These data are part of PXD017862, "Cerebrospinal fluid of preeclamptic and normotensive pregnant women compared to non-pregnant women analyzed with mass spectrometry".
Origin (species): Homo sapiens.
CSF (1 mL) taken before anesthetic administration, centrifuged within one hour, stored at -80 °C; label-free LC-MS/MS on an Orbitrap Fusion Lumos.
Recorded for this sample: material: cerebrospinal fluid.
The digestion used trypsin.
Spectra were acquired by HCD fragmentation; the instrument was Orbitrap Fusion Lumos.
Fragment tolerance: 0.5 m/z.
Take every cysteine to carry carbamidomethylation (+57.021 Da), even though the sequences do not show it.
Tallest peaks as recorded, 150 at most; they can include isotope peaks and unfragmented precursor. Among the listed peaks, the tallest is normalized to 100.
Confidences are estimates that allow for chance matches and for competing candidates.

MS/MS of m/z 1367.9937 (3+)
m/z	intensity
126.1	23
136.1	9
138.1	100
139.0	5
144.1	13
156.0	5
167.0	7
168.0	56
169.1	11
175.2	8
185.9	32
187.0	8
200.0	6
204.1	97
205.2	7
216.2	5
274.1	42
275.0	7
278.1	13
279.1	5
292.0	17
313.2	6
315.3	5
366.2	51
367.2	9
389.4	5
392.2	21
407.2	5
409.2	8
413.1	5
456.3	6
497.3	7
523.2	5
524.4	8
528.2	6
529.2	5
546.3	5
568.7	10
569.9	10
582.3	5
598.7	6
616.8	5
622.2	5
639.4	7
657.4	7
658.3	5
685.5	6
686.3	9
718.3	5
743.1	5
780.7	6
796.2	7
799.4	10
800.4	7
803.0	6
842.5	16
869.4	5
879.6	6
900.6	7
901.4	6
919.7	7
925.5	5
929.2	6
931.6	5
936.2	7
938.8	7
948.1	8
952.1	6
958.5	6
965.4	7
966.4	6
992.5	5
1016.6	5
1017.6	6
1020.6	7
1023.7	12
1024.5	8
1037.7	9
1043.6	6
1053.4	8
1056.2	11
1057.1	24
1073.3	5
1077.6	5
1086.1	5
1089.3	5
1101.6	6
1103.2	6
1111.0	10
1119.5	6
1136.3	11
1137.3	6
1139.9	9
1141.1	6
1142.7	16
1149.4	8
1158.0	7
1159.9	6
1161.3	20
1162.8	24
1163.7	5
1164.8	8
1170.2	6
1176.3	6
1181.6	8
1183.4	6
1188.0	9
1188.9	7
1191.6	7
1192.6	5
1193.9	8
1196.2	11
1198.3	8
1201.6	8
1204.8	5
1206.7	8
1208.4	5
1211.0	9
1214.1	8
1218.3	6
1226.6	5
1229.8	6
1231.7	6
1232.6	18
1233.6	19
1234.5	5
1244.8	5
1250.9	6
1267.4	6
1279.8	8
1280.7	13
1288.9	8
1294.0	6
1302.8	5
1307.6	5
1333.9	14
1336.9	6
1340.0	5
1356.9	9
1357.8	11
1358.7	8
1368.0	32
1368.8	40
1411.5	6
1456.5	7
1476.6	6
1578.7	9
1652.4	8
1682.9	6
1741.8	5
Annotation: 136.1: immonium Y | 175.2: y1 | 278.1: b2 | 392.2: b3 | 456.3: y4 | 523.2: b4 | 686.3: b5 | 799.4: y7 or b6 | 1023.7: y9 | 1024.5: y9 M+1 | 1043.6: b8 | 1139.9: y29+++ | 1142.7: b18++ or b9 | 1181.6: y21++ | 1211.0: b19++ | 1356.9: y12 | 1578.7: y27++
Possible peptides:
- NYNMYIFPVHWQFGQ(deam)LDQ(deam)HPIDGYLSHTELAPLR, about even
- NYNMYIFPVHWQ(deam)FGQLDQ(deam)HPIDGYLSHTELAPLR, less likely
- NYNMYIFPVHWQ(deam)FGQ(deam)LDQHPIDGYLSHTELAPLR, less likely
Observed mass: 4100.959 Da